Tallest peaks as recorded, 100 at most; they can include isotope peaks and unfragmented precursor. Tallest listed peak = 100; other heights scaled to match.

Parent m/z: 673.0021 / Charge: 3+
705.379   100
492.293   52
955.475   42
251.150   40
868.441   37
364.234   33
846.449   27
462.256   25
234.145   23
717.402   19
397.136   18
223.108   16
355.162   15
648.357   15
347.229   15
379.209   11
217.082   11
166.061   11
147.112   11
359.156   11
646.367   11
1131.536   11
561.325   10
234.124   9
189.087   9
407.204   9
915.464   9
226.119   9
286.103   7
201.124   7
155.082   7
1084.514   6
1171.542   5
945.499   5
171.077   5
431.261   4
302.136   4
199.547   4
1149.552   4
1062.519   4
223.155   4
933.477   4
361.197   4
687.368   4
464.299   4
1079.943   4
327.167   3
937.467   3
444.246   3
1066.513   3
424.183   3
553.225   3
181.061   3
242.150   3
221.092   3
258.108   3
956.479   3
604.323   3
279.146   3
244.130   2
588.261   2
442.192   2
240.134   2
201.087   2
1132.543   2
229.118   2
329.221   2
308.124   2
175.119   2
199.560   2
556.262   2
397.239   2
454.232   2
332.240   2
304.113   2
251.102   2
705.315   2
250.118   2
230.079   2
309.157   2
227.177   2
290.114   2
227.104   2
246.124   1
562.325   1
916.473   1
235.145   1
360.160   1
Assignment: IHLQPGAESESYGSVDLSK (99%)
Modifications: none
Precursor error: +2.2 ppm
Bonds covered: 16 of 18
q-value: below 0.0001
Protein match: Afg3-like protein 2 (M41 family) (A0A3Q0KS05)
Residues: 137-155
Organism: Schistosoma mansoni
Precursor neutral mass: 2015.984 Da
What each peak is:
- y1, 147.11
- internal-PG, 155.08
- internal-ES-CO, 189.09
- internal-AE, 201.09
- internal-LS, 201.12
- internal-ES, 217.08
- internal-YG, 221.09
- internal-SY-CO, 223.11
- a2, 223.16
- internal-QP, 226.12
- internal-DL, 229.12
- y2, 234.15
- internal-LQ, 242.15
- internal-GSV, 244.13
- internal-SY, 251.10
- b2, 251.15
- internal-GAE, 258.11
- internal-SES-H2O, 286.10
- internal-SYG-H2O, 290.11
- internal-SVD, 302.14
- internal-SES, 304.11
- internal-SYG, 308.12
- y3-H2O, 329.22
- y3, 347.23
- internal-PGAE, 355.16
- internal-GSVD, 359.16
- internal-GSVD isotope, 360.16
- b3, 364.23
- internal-HLQ, 379.21
- internal-PGAES, 442.19
- y4-H2O, 444.25
- y4, 462.26
- a4, 464.30
- b4, 492.29
- y5, 561.33
- y5 isotope, 562.33
- b6, 646.37
- y6, 648.36
- y7-H2O, 687.37
- y7, 705.38
- b7, 717.40
- b8, 846.45
- y8, 868.44
- b9-H2O, 915.46
- b9-H2O isotope, 916.47
- b9, 933.48
- y9-H2O, 937.47
- y9, 955.48
- y9 isotope, 956.48
- b10, 1062.52
- y10-H2O, 1066.51
- y10, 1084.51
- b11-H2O, 1131.54
- b11-H2O isotope, 1132.54
- b11, 1149.55
- y11, 1171.54

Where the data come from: The analysed material came from Schistosoma mansoni. Recorded for this sample: material: esophageal fragment; time: adult, 45 days after mouse infection. Digest: trypsin.